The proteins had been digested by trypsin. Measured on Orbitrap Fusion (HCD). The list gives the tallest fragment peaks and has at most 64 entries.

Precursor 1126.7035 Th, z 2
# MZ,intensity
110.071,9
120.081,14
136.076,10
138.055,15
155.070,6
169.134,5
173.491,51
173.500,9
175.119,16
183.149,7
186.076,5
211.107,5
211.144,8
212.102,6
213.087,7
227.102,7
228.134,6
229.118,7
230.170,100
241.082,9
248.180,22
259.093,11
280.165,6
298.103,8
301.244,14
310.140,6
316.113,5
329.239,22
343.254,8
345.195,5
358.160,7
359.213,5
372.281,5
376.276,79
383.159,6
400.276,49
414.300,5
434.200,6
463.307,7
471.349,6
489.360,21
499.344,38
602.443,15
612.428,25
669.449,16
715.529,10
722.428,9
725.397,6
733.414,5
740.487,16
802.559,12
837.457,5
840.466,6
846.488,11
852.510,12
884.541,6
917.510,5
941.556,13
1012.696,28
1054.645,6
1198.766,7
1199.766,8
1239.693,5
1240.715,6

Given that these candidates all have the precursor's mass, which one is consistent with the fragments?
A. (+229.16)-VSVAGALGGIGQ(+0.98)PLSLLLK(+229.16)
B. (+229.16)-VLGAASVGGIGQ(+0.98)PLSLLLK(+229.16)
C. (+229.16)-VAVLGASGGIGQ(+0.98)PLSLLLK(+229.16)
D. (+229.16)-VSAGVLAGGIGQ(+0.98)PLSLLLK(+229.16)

Option C, (+229.16)-VAVLGASGGIGQ(+0.98)PLSLLLK(+229.16). b and y ions that find a matching peak: 12 for A, 13 for B, 17 for C and 12 for D.

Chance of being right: 95%
Marked peaks: 376.276 y1 +K(+229.16); 489.360 y2 +L; 602.443 y3 +L; 715.529 y4 +L; 802.559 y5 +S; 1012.696 y7 +PL; 1198.766 y9 +GQ(+0.98); 329.239 b1 +(+229.16)-V; 400.276 b2 +A; 499.344 b3 +V; 612.428 b4 +L; 669.449 b5 +G; 740.487 b6 +A; 884.541 b8 +SG; 941.556 b9 +G; 1054.645 b10 +I; 1240.715 b12 +GQ(+0.98); 301.244 a1; 372.281 a2; 471.349 a3; 183.149 PL-CO internal; 211.144 PL internal; 227.102 Q(+0.98)P internal; 228.134 GGI internal; 230.170 cleaved tag; 1199.766 y9 M+1